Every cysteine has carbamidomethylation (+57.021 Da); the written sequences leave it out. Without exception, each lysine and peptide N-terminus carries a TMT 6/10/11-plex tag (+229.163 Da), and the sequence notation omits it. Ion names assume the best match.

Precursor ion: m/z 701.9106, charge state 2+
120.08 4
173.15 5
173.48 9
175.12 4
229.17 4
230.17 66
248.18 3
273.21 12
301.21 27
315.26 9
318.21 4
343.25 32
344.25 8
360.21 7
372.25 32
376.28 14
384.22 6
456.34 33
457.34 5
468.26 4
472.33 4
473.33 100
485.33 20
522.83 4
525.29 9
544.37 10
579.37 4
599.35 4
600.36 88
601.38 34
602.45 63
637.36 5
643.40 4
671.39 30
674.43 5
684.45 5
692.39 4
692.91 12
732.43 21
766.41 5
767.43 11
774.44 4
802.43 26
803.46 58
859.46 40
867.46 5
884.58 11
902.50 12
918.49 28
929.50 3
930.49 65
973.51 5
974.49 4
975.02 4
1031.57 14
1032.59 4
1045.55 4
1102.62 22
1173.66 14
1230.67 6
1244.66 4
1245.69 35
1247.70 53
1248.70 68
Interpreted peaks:
* 376.28 = y1
* 473.33 = y2
* 544.37 = y3
* 601.38 = y4
* 732.43 = y5
* 803.46 = y6
* 918.49 = y7
* 1031.57 = y8
* 1102.62 = y9
* 301.21 = b1
* 372.25 = b2
* 485.33 = b3
* 600.36 = b4
* 671.39 = b5
* 802.43 = b6
* 859.46 = b7
* 930.49 = b8
* 273.21 = a1
* 344.25 = a2
* 457.34 = a3
* 643.40 = a5
* 774.44 = a6
* 902.50 = a8
* 692.91 = parent-H2O^2
* 230.17 = tag ion
Candidates:
1. AALDAMGAPK | 0.99
Modifications: only the fixed ones; Calculated monoisotopic mass: 1401.8056 Da; Bonds covered: 9 of 9; Source protein: adenylate kinase (CHLRE_01g029750v5, A0A2K3E6L7); Order not shown by the fragments: none

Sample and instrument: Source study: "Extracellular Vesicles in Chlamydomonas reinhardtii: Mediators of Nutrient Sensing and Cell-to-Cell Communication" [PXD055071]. The origin of the sample is Chlamydomonas reinhardtii. Experimental condition: material: extracellular vesicles from culture medium. The protease here was trypsin. Setup: Orbitrap Fusion, HCD.